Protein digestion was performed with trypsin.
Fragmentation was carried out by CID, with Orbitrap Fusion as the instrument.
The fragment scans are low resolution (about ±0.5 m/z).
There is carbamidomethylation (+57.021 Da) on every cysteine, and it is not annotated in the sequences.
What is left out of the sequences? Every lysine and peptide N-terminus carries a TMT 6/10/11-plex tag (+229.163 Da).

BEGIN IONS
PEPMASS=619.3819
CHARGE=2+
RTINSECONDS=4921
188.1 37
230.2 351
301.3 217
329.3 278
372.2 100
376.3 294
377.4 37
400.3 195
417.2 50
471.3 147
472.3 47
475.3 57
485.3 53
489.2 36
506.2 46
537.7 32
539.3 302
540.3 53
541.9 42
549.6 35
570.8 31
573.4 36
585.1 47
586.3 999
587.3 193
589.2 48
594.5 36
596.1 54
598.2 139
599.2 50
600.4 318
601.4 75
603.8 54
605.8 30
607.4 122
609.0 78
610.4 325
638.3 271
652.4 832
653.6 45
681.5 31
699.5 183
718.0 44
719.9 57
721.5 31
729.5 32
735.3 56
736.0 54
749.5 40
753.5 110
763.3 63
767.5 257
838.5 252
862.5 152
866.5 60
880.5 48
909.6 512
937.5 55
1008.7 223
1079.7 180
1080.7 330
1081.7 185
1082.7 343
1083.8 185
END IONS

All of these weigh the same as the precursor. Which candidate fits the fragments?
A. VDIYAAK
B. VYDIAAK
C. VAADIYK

Candidate C: VAADIYK. Series b and y, matched ions: 5 for A, 5 for B and 12 for C.

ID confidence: confident, 99%
Assigned peaks:
ion	m/z
a1	301.3
b1	329.3
a2	372.2
y1	376.3
y1 iso1	377.4
b2	400.3
b3	471.3
b3 iso1	472.3
y2	539.3
y2 iso1	540.3
b4	586.3
b4 iso1	587.3
parent-H2O(2+)	610.4
y3	652.4
b5-H2O	681.5
b5	699.5
y4-H2O	749.5
y4	767.5
y5	838.5
b6	862.5
y6	909.6